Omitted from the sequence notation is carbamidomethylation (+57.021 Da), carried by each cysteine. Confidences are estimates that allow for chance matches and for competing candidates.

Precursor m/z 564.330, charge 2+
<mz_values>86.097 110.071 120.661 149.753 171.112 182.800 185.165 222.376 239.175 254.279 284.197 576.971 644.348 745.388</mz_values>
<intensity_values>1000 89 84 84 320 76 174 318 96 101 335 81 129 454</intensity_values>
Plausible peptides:
- VALVTGGGAGIGR - strong, 90%
Elemental formula: C48H86N16O15
Monoisotopic mass: 1126.6459 Da
Cleavages seen: 4 of 12
Organism: Sordaria macrospora
Stretches of unproven order: V1-A2, G6-R13
Explained peaks: Imm-L/I (86.097), y9 (745.388), b3 (284.197), b2 (171.112), y8 (644.348)

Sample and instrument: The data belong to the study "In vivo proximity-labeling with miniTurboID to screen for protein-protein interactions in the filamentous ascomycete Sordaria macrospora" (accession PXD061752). Source species: Sordaria macrospora. Sample conditions: material: mycelium, biotin affinity-enriched proteins; medium: Biomalt maize medium. Digestion protease: trypsin. What were the spectra measured on? Q Exactive HF. Peaks come from MaxQuant's processed lists, in which most multiply charged fragments are given as 1+.